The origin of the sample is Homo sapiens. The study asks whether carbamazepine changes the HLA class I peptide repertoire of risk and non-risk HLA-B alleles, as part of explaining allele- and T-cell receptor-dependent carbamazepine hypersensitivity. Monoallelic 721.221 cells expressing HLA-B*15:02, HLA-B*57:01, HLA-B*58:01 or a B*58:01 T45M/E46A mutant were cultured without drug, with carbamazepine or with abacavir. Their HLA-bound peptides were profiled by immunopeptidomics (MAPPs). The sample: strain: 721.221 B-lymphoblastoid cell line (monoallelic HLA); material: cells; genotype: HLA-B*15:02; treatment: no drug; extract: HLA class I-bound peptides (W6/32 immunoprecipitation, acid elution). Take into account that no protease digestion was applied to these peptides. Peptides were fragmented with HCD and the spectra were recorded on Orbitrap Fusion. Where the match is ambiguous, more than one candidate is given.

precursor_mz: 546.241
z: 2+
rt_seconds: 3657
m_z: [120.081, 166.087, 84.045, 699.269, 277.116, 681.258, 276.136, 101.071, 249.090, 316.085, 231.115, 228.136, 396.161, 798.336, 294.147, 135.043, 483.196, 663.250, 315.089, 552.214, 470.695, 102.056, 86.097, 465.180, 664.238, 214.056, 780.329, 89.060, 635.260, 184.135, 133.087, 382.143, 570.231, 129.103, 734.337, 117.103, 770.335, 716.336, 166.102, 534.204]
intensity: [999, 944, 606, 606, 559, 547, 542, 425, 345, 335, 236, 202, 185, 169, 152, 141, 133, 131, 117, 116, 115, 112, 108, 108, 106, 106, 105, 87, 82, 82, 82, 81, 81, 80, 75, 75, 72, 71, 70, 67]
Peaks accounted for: 166.087 y1 +F, 294.147 y2 +Q, 249.090 b2 +TM[+15.9949], 396.161 b3 +F, 483.196 b4 +S, 570.231 b5 +S, 699.269 b6 +E, 798.336 b7 +V, 276.136 y2-H2O, 277.116 y2-NH3, 465.180 b4-H2O, 552.214 b5-H2O, 681.258 b6-H2O, 734.337 b7-CH4SO, 780.329 b7-H2O, 228.136 int. VQ, 382.143 int. M[+15.9949]FS, 84.045 imm(E-H2O), 101.071 imm(Q), 102.056 imm(E), 120.081 imm(F)
Best match: TM[+15.9949]FSSEVQF, 99%
Mods: oxidation on M2 | Elemental formula: C48H70N10O17S | Bond coverage: 7 of 8 | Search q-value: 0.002 | Observed mass: 1090.467 Da